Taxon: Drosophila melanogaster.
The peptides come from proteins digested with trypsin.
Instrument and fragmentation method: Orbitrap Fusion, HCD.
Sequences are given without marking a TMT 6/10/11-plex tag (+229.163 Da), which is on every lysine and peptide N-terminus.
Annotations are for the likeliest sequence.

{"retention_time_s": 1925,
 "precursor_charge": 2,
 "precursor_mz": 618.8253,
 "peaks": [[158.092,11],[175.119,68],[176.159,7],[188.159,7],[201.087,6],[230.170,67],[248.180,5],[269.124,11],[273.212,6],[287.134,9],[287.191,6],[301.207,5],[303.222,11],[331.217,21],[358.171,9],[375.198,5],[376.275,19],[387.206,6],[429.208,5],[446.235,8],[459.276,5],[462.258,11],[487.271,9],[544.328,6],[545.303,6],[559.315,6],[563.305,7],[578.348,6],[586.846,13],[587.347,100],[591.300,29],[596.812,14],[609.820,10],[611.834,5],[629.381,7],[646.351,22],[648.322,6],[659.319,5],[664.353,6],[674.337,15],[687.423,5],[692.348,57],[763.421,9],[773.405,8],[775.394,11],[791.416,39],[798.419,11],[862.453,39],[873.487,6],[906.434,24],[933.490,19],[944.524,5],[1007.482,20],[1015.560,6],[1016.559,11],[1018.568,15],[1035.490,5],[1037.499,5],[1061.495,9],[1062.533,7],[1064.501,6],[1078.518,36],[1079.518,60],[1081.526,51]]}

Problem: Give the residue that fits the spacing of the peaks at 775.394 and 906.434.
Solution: The difference is 131.040, which corresponds to methionine (M), residue mass 131.040.

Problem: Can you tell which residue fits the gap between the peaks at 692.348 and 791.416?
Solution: The separation is 99.068, consistent with valine (V) at residue mass 99.068.

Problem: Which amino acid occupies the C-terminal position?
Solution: Arginine [R].

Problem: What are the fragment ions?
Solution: y1 175.12; cleaved tag 230.17; b4 692.35; b5 791.42; b6 862.45; b3 591.30; y8 906.43; y6 646.35; b1 331.22; b7 933.49; b4-18 674.34; b2 462.26; a1 303.22; y7 775.39; y1-17 158.09; precursor-18^2 609.82; y3-17 358.17; a5 763.42; y2-17 287.13; y4 446.24; b5-18 773.41; a3 563.31; b8 1062.53; y5 545.30; a4 664.35; AE internal 201.09; y4-17 429.21; y3 375.20

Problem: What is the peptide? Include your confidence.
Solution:
#1 TMETVAAER - 99%